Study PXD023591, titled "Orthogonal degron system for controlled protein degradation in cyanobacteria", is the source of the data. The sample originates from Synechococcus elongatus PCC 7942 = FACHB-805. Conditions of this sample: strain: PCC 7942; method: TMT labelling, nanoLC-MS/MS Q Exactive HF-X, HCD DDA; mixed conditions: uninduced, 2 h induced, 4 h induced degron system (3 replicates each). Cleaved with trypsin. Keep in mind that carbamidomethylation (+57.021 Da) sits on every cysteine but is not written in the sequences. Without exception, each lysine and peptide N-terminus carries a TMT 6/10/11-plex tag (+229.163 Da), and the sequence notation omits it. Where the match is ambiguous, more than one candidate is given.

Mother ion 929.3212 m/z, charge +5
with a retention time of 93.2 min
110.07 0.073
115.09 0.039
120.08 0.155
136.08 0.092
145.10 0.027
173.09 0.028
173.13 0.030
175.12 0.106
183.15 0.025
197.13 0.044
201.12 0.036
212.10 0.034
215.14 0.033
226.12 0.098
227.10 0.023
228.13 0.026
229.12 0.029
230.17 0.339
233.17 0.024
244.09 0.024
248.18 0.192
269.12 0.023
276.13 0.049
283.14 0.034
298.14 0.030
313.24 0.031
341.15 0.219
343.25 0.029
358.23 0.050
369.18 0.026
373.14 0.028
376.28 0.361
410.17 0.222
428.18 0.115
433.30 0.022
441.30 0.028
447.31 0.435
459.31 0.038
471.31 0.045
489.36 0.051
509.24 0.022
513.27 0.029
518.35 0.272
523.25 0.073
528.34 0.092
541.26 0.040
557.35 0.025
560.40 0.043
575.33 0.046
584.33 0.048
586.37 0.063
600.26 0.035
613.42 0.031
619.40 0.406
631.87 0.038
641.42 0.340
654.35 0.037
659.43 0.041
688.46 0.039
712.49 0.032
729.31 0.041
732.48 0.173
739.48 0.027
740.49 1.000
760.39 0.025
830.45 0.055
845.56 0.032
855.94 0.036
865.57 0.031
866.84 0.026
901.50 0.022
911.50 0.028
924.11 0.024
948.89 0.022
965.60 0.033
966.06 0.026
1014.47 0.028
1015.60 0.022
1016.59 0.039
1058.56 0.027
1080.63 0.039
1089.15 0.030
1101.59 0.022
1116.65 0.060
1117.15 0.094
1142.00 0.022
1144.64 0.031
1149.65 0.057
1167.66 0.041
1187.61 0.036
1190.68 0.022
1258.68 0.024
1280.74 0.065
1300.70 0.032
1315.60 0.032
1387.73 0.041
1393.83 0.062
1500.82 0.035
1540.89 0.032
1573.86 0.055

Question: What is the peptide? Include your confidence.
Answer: QIGIVPQDSLLFQGTVEENISLTKPNATTDEIITAAK (99%)

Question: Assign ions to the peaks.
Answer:
immonium F 120.08
internal AT-CO 145.10
internal AT 173.09
internal SL-CO 173.13
internal VP 197.13
internal SL 201.12
internal PN 212.10
internal LT 215.14
internal PQ 226.12
internal NI 228.13
internal VE 229.12
intact tag 230.17
internal QD 244.09
internal FQ 276.13
internal PNA 283.14
internal PQD 341.15
b1+ 358.23
internal EEN 373.14
y1+ 376.28
internal PQDS 428.18
internal TK-H2O 441.30
y2+ 447.31
internal TK 459.31
b2+ 471.31
y3+ 518.35
b3+ 528.34
internal PQDSL 541.26
internal PNATTD 600.26
a4+ 613.42
y4+ 619.40
b4+ 641.42
internal PQDSLL 654.35
internal SLTK 659.43
a5+ 712.49
y5+ 732.48
b5+ 740.49
y6+ 845.56
b7+ 965.60
y14++ 966.06
y15++ 1016.59
b8+ 1080.63
y17++ 1116.65
y17++ isotope 1117.15
b9-H2O+ 1149.65
b9+ 1167.66
y9+ 1190.68
b10+ 1280.74
b11+ 1393.83
b12+ 1540.89
y13+ 1573.86

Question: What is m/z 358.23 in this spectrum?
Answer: The peak at m/z 358.23 belongs to b1+, i.e. the first residue (Q), charge 1+.

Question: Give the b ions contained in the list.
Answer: b1, b2, b3, b4, b5, b7, b8, b9, b10, b11 and b12.

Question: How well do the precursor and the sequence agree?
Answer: The theoretical m/z is 929.3218, which gives an error of -0.6 ppm.

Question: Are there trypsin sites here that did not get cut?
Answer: None were missed.